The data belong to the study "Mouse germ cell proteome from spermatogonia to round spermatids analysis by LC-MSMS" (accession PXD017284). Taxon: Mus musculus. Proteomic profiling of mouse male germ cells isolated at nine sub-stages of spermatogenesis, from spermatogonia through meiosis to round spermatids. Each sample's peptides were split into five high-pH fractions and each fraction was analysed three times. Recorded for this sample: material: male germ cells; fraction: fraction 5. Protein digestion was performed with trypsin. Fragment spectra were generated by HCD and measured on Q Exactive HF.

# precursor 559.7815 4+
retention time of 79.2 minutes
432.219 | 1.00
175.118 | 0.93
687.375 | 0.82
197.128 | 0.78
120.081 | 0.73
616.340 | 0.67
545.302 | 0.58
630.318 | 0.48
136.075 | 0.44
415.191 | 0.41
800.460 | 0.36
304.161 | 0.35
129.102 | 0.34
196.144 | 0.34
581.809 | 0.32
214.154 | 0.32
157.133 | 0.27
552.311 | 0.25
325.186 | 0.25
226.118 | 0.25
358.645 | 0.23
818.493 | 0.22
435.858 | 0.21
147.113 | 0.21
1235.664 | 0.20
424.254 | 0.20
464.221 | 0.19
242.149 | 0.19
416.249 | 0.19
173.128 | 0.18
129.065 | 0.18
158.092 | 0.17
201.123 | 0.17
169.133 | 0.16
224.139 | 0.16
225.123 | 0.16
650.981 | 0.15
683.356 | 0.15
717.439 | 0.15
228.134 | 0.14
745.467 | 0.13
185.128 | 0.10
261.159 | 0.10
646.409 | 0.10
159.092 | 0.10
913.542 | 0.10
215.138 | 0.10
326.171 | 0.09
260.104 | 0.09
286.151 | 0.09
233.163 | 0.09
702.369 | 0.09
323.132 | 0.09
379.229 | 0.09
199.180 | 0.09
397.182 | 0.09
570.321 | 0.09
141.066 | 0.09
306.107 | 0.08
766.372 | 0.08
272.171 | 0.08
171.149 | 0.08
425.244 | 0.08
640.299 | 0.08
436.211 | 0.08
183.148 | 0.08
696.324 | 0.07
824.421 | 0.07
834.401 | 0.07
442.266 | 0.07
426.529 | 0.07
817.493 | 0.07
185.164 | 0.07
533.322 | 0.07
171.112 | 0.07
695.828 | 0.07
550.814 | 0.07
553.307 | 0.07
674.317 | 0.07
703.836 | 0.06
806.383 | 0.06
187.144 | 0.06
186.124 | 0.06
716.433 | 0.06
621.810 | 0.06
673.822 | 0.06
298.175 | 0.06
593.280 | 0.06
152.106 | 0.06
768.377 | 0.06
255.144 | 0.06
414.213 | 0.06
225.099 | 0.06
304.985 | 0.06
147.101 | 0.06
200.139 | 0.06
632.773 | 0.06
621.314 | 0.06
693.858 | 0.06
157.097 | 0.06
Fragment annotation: none made
Assignment: no confident match
Neutral mass: 2235.097 Da